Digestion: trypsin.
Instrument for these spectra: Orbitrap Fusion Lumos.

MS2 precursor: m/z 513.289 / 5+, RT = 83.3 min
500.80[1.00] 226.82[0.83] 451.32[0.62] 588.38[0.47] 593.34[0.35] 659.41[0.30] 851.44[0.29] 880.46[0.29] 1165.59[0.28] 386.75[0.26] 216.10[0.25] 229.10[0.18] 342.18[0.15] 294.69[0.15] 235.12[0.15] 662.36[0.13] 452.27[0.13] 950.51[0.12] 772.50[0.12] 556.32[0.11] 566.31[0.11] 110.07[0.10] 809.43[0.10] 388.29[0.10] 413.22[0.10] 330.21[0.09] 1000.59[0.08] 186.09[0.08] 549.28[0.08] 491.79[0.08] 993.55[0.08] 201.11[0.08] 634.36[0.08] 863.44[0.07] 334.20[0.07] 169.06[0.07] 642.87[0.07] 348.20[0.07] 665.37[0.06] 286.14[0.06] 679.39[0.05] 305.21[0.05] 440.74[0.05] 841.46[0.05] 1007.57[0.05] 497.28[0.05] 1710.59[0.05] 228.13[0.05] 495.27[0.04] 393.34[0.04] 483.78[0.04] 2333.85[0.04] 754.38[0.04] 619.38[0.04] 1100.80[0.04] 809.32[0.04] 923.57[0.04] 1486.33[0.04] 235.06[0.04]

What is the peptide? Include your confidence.
TNVPHIFAIGDIVGQPMLAHK(tmtpro), probability 99%

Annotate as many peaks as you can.
451.32 = y1 | 588.38 = y2 | 294.69 = y2^2+ | 659.41 = y3 | 330.21 = y3^2+ | 772.50 = y4 | 386.75 = y4^2+ | 452.27 = y5^2+ | 1000.59 = y6 | 500.80 = y6^2+ | 334.20 = y6^3+ | 593.34 = y8^2+ | 642.87 = y9^2+ | 634.36 = y15^3+ | 1007.57 = y16^2+ | 216.10 = b2 | 549.28 = b5 | 662.36 = b6 | 809.43 = b7 | 880.46 = b8 | 440.74 = b8^2+ | 993.55 = b9 | 497.28 = b9^2+ | 1165.59 = b11 | 556.32 = y7-NH3^2+ | 863.44 = b8-NH3 | 186.09 = GQ internal | 201.11 = PM-CO internal | 229.10 = PM internal | 235.12 = PH internal | 286.14 = IGD internal | 342.18 = PML internal | 348.20 = PHI internal | 413.22 = PMLA internal | 495.27 = PHIF internal | 566.31 = PHIFA internal | 679.39 = PHIFAI internal | 110.07 = H immonium | 305.21 = intact tag

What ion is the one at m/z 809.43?
The peak at m/z 809.43 is the ion b7, which here means the first 7 residues (TNVPHIF), charge 1+.

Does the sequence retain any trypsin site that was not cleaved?
Zero missed sites.

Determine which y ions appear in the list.
y1, y2, y3, y4, y5, y6, y8, y9, y15 and y16.